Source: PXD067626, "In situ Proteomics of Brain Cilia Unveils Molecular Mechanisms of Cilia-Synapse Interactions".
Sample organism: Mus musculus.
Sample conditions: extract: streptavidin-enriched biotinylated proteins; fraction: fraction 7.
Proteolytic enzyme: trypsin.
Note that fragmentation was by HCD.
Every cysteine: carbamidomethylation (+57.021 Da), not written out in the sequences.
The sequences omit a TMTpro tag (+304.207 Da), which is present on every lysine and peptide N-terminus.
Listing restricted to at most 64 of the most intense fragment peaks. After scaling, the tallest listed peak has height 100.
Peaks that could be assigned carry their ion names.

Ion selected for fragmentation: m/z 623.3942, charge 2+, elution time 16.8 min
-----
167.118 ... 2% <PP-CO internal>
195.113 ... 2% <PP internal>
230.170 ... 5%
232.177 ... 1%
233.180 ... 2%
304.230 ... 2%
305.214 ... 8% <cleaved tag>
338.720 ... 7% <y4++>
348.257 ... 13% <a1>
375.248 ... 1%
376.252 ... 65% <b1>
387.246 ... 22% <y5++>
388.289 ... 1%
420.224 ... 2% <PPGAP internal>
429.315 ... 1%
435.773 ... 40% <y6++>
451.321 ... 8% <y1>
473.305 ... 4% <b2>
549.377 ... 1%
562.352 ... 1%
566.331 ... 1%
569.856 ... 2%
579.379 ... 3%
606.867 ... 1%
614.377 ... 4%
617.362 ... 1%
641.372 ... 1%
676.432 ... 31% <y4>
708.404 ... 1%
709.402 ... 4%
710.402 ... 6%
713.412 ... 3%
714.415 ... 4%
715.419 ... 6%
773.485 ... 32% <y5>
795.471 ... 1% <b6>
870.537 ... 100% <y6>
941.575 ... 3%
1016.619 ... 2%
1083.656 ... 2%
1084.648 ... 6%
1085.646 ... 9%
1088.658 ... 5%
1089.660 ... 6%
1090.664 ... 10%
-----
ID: APPGAPK [80%]
Observed mass: 1244.774 Da